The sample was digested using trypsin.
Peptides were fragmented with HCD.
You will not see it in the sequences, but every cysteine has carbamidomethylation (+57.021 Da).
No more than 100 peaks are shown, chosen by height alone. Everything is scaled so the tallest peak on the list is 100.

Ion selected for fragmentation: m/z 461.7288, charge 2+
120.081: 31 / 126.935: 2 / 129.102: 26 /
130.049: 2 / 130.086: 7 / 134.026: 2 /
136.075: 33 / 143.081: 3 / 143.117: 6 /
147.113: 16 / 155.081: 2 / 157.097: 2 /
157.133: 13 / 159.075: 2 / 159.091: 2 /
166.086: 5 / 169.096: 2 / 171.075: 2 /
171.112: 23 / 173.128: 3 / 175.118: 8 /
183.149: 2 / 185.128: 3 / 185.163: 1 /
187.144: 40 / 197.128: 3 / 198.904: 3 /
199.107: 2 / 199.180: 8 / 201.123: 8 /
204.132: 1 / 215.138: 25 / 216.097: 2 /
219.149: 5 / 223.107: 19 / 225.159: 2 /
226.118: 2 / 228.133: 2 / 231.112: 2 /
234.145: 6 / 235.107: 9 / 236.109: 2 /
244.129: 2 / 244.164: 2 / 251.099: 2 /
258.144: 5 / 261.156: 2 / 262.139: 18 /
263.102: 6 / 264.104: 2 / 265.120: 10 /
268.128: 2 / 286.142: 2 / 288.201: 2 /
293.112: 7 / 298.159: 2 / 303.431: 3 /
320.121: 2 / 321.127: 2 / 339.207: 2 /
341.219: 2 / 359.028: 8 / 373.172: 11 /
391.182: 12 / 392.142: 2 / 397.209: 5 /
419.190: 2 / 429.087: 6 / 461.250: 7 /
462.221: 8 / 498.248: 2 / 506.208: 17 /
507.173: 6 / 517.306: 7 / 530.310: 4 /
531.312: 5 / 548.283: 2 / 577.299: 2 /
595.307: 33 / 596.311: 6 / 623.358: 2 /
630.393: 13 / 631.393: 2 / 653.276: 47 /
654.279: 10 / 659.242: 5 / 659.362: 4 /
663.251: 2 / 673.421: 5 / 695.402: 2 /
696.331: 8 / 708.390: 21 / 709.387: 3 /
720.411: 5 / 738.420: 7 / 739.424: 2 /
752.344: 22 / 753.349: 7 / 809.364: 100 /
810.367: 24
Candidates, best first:
1. IGVFDEDK [very high, 99%]
Mods: none | Molecular formula: C41H63N9O15 | Error: -1.4 ppm | Explained intensity: 48% | Bond coverage: 7 of 7 | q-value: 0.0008 | Measured neutral mass: 921.443 Da | Order taken from the database: none
What each peak is:
147.11: y1
262.14: y2
391.18: y3
506.21: y4
653.28: y5
752.34: y6
809.36: y7
171.11: b2
129.10: y1-H2O
130.09: y1-NH3
244.13: y2-H2O
373.17: y3-H2O
143.12: a2
157.10: int GV
235.11: int FD-CO
263.10: int FD
392.14: int FDE
419.19: int GVFD
507.17: int FDED
120.08: imm. F
236.11: int FD-CO M+1
264.10: int FD M+1
654.28: y5 M+1
753.35: y6 M+1
810.37: y7 M+1